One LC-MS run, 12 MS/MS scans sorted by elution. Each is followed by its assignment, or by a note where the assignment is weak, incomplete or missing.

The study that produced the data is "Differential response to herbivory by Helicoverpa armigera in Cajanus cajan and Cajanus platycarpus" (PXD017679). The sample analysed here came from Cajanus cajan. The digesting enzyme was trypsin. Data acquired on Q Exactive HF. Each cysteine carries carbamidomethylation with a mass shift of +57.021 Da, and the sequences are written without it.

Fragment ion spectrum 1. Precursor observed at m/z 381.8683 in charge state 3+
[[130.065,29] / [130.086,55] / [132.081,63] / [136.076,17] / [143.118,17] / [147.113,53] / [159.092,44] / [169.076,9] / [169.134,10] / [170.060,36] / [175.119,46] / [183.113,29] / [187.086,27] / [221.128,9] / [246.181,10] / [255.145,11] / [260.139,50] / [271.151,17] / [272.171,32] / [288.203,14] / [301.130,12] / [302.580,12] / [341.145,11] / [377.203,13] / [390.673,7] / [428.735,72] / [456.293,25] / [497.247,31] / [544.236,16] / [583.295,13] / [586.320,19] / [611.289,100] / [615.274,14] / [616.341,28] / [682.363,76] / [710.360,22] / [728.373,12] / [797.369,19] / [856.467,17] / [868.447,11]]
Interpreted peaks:
y1	175.12
y2	272.17
y4	456.29
y8++	428.74
b4	544.24
b5	615.27
y2-NH3	255.15
Best match: EREEAAAIPR picked at isotope +2, probability 85% or TWGGRPENVK, probability 10%
Intensity explained: 19%; Order not shown by the fragments: E1-R2, A7-I8

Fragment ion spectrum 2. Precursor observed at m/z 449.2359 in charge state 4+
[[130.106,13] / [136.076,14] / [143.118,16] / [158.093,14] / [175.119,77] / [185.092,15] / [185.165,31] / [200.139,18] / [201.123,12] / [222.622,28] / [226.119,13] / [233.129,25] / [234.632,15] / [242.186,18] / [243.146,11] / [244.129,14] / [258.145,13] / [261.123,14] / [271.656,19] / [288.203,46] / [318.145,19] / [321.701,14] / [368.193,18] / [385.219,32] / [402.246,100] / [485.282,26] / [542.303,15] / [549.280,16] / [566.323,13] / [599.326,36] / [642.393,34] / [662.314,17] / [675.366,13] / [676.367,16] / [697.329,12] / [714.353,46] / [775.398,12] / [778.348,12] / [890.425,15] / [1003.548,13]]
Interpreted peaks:
y1	175.12
y2	288.20
y3	402.25
y4	549.28
y7	778.35
b2	242.19
y1-NH3	158.09
y3-NH3	385.22
y4-CH4SO	485.28
y5-CH4SO	542.30
y6-CH4SO	599.33
y7-CH4SO	714.35
internal-PYG	318.15
immonium Y	136.08
Best match: IKTDKPYGIN[Deamidated]GGM[Oxidation]NLR, probability 50%

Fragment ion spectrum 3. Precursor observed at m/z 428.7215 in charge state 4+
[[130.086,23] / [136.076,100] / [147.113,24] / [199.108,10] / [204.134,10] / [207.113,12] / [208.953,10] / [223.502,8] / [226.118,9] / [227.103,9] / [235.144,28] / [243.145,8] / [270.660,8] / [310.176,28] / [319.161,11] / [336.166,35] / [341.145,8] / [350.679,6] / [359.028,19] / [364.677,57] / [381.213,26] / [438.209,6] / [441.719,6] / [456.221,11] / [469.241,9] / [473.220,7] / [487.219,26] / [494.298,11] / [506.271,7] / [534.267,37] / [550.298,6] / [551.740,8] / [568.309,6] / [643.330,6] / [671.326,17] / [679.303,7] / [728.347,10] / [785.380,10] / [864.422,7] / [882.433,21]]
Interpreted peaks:
y1	147.11
y2	204.13
y3	319.16
y4	456.22
y7	785.38
y8	882.43
y8++	441.72
y1-NH3	130.09
y4-H2O	438.21
y8-H2O	864.42
a2	235.14
internal-PEN	341.15
internal-PENK	469.24
internal-PENKV	568.31
internal-PSLEHN[Deamidated]	679.30
immonium Y	136.08
Best match: VYPENKVPSLEHN[Deamidated]GK, probability 90%
Intensity explained: 43%; Order not shown by the fragments: V1-V7, S9-E11

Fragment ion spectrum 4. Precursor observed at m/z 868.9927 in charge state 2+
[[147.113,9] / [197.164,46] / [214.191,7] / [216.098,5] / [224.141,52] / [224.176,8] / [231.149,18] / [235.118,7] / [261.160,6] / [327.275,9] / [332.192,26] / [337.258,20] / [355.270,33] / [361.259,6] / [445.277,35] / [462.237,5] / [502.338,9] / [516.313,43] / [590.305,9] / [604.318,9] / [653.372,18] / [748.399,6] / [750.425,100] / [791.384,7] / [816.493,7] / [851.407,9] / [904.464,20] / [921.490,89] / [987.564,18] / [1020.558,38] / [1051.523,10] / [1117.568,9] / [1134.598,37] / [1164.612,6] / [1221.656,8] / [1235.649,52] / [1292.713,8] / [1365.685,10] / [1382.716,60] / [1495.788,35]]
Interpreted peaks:
y1	147.11
y3	332.19
y4	445.28
y5	516.31
y6	653.37
y7	750.43
y9	921.49
y10	1020.56
y11	1134.60
y12	1235.65
y13	1382.72
y14	1495.79
y14++	748.40
b3	355.27
b4	502.34
b7	816.49
b9	987.56
b12	1292.71
y9-NH3	904.46
y11-NH3	1117.57
y13-NH3	1365.69
b2-H2O	224.18
b3-H2O	337.26
a2	214.19
a3	327.28
internal-TN	216.10
internal-PH	235.12
internal-IF	261.16
internal-FTNV	462.24
internal-PHALGQ	604.32
Best match: KIIFTNVGNPHALGQK, probability 99%
Intensity explained: 81%; Order not shown by the fragments: K1-I2, G8-N9, G14-Q15

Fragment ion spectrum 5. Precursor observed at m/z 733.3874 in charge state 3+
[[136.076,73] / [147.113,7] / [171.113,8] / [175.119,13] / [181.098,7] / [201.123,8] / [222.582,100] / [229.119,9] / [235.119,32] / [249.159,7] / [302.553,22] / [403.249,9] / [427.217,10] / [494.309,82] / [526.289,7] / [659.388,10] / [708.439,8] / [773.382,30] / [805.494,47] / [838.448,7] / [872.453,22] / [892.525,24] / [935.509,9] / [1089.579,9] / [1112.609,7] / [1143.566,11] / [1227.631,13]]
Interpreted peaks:
y1	147.11
y4	494.31
y6	708.44
y7	805.49
y7++	403.25
y8	892.53
y10	1112.61
y11	1227.63
b6	773.38
b7	872.45
b10	1143.57
internal-PH	235.12
internal-PLTD	427.22
internal-PLTDV	526.29
internal-PTLPHL	659.39
immonium Y	136.08
Best match: W[Dioxidation]KPLTDVVDGYSPTLPHLK, probability 85%
Intensity explained: 67%; Order not shown by the fragments: W1-D6, T14-L15, P16-L18

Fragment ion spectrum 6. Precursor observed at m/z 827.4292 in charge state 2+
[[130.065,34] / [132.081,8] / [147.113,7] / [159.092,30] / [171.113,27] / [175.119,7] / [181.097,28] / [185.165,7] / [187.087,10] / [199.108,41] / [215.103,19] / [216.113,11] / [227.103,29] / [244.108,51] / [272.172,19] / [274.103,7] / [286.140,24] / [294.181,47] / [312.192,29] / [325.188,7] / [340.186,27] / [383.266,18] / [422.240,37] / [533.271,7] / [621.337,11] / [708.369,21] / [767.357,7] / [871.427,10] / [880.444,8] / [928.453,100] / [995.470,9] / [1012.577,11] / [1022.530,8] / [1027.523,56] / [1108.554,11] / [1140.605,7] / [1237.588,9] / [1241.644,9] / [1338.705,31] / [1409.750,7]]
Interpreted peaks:
y1	147.11
y2	294.18
y4	422.24
y6	621.34
y7	708.37
y8	871.43
y9	928.45
y10	1027.52
y11	1140.61
y12	1241.64
y13	1338.71
y14	1409.75
b2	244.11
y5-NH3	533.27
a2	216.11
internal-PT-CO	171.11
internal-PT-H2O	181.10
internal-PT	199.11
internal-PTL	312.19
immonium W	159.09
Best match: GWAPTLVGYSAQGAFK picked at isotope +1, probability 99%
Intensity explained: 67%; Order not shown by the fragments: G1-W2, A11-Q12, G13-A14

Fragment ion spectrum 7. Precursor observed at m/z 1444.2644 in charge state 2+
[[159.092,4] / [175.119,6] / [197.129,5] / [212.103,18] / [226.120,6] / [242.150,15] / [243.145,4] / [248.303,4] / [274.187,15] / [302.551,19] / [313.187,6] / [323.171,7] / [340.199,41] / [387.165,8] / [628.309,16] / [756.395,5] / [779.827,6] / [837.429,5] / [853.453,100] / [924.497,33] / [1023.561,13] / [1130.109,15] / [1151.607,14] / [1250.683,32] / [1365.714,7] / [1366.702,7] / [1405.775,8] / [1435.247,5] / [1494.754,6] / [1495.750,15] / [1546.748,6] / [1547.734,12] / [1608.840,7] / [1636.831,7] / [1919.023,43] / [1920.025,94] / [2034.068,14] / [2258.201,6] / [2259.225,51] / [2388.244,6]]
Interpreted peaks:
y1	175.12
y2	274.19
y7	756.40
y8	853.45
y9	924.50
y10	1023.56
y11	1151.61
y12	1250.68
y13	1365.71
y14	1494.75
y18	1919.02
y21	2259.23
y21++	1130.11
y22	2388.24
b3	242.15
b4	313.19
b6	628.31
b15	1636.83
b19	2034.07
parent-NH3++	1435.25
internal-PQ	226.12
internal-PPQ	323.17
internal-AWE	387.17
immonium W	159.09
y14 isotope	1495.75
y18 isotope	1920.03
Best match: AAVAWEPN[Deamidated]KPLTIEDVQVAPPQAGEVR picked at isotope +1, probability 90%
Intensity explained: 79%; Order not shown by the fragments: A1-V3, P7-K9, P10-I13, P21-E25

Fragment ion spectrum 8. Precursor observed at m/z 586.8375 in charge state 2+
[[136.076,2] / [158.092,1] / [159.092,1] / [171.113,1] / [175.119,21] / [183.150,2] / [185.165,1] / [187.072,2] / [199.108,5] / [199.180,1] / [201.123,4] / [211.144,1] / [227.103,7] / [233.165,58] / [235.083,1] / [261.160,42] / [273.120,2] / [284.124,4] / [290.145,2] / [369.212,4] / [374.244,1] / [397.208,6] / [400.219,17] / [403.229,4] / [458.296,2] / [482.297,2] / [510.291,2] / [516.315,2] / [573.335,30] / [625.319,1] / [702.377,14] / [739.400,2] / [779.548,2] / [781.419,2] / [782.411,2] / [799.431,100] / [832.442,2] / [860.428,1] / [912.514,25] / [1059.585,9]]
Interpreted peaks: none
Best match: unidentified

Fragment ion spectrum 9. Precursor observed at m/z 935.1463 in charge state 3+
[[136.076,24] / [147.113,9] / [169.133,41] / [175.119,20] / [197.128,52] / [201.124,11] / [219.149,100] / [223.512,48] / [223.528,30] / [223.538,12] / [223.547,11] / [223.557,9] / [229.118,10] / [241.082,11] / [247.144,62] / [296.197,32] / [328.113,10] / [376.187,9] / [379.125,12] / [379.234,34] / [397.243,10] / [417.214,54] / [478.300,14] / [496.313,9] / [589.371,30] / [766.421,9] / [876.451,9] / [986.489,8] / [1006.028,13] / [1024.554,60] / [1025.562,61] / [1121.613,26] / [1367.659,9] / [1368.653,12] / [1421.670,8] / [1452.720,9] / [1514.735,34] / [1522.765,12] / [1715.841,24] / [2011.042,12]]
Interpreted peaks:
y1	147.11
y5	589.37
y9	1024.55
y12	1367.66
y13	1514.74
b2	247.14
b3	376.19
a2	219.15
internal-PVV	296.20
internal-SIPV	397.24
internal-PVVTV	496.31
y9 isotope	1025.56
y12 isotope	1368.65
Best match: FVEESSIPVVTVFNNDPSNHPFVVK picked at isotope +2, probability 80% or FVEESSIPVVTVFN[Deamidated]NDPSNHPFVVK picked at isotope +1, probability 5%

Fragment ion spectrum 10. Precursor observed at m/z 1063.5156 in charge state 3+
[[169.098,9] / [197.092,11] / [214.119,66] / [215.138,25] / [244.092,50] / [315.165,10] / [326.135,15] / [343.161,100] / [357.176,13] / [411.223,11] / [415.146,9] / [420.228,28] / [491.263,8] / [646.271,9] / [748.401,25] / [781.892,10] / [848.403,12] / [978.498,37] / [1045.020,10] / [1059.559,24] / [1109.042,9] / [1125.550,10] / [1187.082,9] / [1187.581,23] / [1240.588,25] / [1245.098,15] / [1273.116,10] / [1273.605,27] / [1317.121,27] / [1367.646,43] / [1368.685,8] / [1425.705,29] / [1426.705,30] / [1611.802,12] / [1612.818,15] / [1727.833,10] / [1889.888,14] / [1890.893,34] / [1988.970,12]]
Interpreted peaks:
y3	420.23
y4	491.26
y7	748.40
y10	1125.55
y11	1240.59
y12	1368.69
y13	1425.71
y15	1611.80
y17	1889.89
y18	1988.97
y20++	1109.04
y22++	1187.08
y24++	1273.12
b2	214.12
b3	343.16
b2-NH3	197.09
b3-NH3	326.14
a3	315.17
internal-IT	215.14
internal-NE	244.09
internal-NEI	357.18
y22++ isotope	1187.58
y13 isotope	1426.71
y15 isotope	1612.82
Best match: VNEITSGN[Deamidated]GVEVVYDSVGKDTFEGSLACLK, probability 90%
Intensity explained: 66%; Order not shown by the fragments: V1-N2, I4-S6, G7-N8, G9-V10, E11-V12, Y14-D15, S16-V17, T21-E23, G24-L26, C28-K30

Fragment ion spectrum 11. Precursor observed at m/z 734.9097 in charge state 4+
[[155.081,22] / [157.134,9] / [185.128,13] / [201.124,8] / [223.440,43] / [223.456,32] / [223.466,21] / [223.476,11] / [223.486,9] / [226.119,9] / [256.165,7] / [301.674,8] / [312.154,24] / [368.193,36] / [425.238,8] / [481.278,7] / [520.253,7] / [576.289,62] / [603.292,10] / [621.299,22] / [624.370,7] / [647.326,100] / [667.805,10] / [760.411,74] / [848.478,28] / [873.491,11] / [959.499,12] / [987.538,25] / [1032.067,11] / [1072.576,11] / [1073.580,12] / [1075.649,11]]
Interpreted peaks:
y5	576.29
y6	647.33
y7	760.41
y8	873.49
y9	987.54
b2	155.08
b5	520.25
b6	621.30
b9	959.50
b10	1072.58
b16++	848.48
b20++	1032.07
b6-H2O	603.29
internal-IA-CO	157.13
internal-IA	185.13
internal-PQ	226.12
internal-PDV	312.15
internal-PGVN	368.19
internal-PDVI	425.24
internal-PGVNI	481.28
b10 isotope	1073.58
Best match: GPN[Deamidated]HLTPQILKPDVIAPGVNILAGWTGR picked at isotope +1, probability 90%
Intensity explained: 75%; Order not shown by the fragments: G1-P2, N3-L5, P7-I9, K11-A16, P17-V19, G24-R28

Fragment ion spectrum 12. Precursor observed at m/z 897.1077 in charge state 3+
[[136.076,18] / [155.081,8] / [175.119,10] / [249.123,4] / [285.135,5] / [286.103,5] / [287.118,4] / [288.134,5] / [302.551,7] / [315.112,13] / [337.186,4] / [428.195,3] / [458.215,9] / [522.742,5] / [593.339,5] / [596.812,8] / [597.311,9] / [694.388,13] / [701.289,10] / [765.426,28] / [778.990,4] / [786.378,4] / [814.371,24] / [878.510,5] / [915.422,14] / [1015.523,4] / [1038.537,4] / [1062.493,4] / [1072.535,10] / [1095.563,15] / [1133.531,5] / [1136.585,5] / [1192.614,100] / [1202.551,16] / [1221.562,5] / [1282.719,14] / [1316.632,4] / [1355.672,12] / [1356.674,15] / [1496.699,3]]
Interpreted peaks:
y1	175.12
y5	593.34
y6	694.39
y7	765.43
y8	878.51
y9	1038.54
y10	1095.56
y11	1192.61
y11++	596.81
y12	1355.67
b2	285.14
b6	701.29
b7	814.37
b8	915.42
b8++	458.22
b9	1062.49
b10	1133.53
b13	1496.70
b9-H2O++	522.74
b11-H2O	1202.55
a7	786.38
internal-PG	155.08
internal-TF	249.12
internal-PGC	315.11
internal-PGCI	428.20
immonium Y	136.08
y11++ isotope	597.31
y12 isotope	1356.67
Best match: FHEETGITFASLYPGCIATTGLFR picked at isotope +1, probability 99%
Intensity explained: 84%; Order not shown by the fragments: F1-H2, E3-G6, S11-L12, T20-F23